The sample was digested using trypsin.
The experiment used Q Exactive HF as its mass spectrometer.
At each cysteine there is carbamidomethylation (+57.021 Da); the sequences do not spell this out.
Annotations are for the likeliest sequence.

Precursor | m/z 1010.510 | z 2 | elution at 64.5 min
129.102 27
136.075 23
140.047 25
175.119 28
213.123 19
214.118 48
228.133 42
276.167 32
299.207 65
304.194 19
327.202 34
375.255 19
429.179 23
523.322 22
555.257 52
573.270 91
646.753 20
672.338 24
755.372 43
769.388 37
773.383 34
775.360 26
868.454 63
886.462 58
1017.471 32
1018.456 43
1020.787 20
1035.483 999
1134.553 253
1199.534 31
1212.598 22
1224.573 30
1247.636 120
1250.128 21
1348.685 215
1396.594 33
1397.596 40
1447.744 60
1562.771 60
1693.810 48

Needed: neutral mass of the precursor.
2019.005 Da, obtained as 2 × (m/z − 1.00728).

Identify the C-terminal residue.
R, arginine.

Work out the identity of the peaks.
a2: 129.10
imm. Y: 136.08
y1: 175.12
b3: 214.12
GGI internal: 228.13
y2: 276.17
a4: 299.21
b4: 327.20
b6-H2O: 555.26
b6: 573.27
b7: 672.34
b8-H2O: 755.37
b8: 773.38
y7: 775.36
b9-H2O: 868.45
b9: 886.46
y9-H2O: 1017.47
y9-NH3: 1018.46
y9: 1035.48
y10: 1134.55
y11: 1247.64
y12: 1348.69
y13: 1447.74
y14: 1562.77
y15: 1693.81

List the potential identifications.
1. VGGIMDVTLVPYGNAQETR (0.99)

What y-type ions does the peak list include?
y1, y2, y7, y9, y10, y11, y12, y13, y14 and y15.

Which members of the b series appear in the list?
b3, b4, b6, b7, b8 and b9.

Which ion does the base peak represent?
Peak at m/z 1035.483, assigned y9: the last 9 residues (PYGNAQETR), charge 1+.

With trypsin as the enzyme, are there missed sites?
Missed cleavages: none.